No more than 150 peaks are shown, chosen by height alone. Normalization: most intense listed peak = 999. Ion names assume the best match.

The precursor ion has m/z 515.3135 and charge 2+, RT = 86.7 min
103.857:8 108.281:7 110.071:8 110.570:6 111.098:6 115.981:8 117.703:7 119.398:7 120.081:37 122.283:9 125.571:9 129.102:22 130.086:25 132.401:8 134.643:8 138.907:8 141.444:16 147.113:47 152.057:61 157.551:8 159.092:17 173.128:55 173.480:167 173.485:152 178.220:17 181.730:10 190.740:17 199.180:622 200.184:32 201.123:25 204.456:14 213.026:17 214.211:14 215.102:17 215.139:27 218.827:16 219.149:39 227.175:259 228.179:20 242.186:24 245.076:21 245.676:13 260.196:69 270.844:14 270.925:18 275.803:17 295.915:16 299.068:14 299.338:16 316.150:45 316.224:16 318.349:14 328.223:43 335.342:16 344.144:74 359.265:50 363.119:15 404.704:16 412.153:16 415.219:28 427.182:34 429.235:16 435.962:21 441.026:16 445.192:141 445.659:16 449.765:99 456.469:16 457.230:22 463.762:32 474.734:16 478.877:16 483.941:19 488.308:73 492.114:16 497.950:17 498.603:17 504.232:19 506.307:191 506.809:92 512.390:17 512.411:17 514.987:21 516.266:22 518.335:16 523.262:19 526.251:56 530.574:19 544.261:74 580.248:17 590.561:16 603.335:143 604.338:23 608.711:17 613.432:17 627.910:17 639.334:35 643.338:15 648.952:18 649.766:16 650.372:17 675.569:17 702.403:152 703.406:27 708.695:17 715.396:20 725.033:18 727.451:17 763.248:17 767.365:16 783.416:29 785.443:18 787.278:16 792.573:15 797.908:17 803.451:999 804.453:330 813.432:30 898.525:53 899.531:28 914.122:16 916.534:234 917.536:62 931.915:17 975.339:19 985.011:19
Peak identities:
y1 +K 147.113
y2 +L 260.196
y3 +V 359.265
y4 +E 488.308
y5 +D 603.335
y6 +V 702.403
y7 +T 803.451
y8 +L 916.534
b2 +IL 227.175
b3 +T 328.223
y1-H2O 129.102
y1-NH3 130.086
y2-H2O 242.186
y7-H2O 785.443
y8-H2O 898.525
y8-H2O++ 449.765
a2 199.180
precursor-H2O++ 506.307
internal-TV-CO 173.128
internal-TV 201.123
internal-VD 215.102
internal-LT 215.139
internal-DE 245.076
internal-TVD 316.150
internal-VDE 344.144
internal-LTVD 429.235
internal-TVDE 445.192
internal-DEVL 457.230
a2 isotope 200.184
b2 isotope 228.179
precursor-H2O++ isotope 506.809
y5 isotope 604.338
y6 isotope 703.406
y7 isotope 804.453
y8-H2O isotope 899.531
y8 isotope 917.536
Candidate peptides:
1. ILTVDEVLK (99%)
Elemental formula: C47H84N10O15 | Calculated mass: 1028.6118 Da | Error: +0.7 ppm | Bond coverage: 8 of 8 | From protein: S1 motif domain-containing protein (CHLRE_03g148950v5, A8J2S3)

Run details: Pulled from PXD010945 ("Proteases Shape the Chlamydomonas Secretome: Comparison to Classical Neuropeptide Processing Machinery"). Sample organism: Chlamydomonas reinhardtii. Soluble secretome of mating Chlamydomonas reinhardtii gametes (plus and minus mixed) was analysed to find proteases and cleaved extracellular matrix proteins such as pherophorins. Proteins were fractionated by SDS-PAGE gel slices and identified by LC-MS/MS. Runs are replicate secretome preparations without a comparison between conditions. Experimental condition: material: soluble secretome of mating gametes; extract: SDS-PAGE gel slice, tryptic digest. Digested with trypsin. Fragment spectra were generated by HCD and measured on Orbitrap Fusion.